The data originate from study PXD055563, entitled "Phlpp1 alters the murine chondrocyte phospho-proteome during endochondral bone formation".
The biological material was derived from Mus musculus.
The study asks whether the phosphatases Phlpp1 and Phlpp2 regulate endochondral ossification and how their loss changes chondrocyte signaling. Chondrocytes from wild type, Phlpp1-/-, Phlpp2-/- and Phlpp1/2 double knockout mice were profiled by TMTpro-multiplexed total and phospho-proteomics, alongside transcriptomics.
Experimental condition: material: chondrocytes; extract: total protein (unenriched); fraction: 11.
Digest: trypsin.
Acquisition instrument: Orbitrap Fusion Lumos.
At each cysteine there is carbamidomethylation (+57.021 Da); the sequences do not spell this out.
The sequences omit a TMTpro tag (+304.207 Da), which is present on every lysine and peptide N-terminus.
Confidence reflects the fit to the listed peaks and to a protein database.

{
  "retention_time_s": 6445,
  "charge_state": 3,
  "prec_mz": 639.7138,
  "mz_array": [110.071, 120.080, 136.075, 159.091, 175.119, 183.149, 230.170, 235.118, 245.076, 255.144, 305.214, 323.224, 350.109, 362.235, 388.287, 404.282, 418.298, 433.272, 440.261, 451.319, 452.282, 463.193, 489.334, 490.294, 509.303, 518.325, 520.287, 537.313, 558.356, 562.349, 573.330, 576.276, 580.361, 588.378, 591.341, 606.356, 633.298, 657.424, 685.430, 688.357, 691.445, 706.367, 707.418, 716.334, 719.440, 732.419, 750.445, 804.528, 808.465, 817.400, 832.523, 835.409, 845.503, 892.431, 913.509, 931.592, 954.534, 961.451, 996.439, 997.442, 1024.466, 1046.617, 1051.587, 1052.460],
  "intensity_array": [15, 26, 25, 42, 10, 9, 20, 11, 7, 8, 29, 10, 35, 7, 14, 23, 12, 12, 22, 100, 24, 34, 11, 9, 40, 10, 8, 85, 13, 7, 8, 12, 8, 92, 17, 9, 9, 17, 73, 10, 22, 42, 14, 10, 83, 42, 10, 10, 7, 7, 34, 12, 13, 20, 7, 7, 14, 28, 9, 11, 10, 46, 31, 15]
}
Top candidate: FGPLIVDWPHK (very high, 99%)
Precursor error: +1.4 ppm | Explained intensity: 46% | Bond coverage: 10 of 10 | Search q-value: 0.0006 | From protein: Cytoplasmic polyadenylation element-binding protein 4 (Cpeb4, Q7TN98) | Position in protein: 495-505 | Taxon: Mus musculus | Residues the ladder does not order: none
Peak annotations: 451.319 is y1, 588.378 is y2, 719.440 is b4, 685.430 is y3, 1046.617 is b7, 159.091 is immonium W, 509.303 is b2, 832.523 is b5, 305.214 is intact tag, 120.080 is immonium F, 452.282 is b1, 691.445 is a4, 110.071 is immonium H, 235.118 is PH internal, 804.528 is a5, 606.356 is b3, 931.592 is b6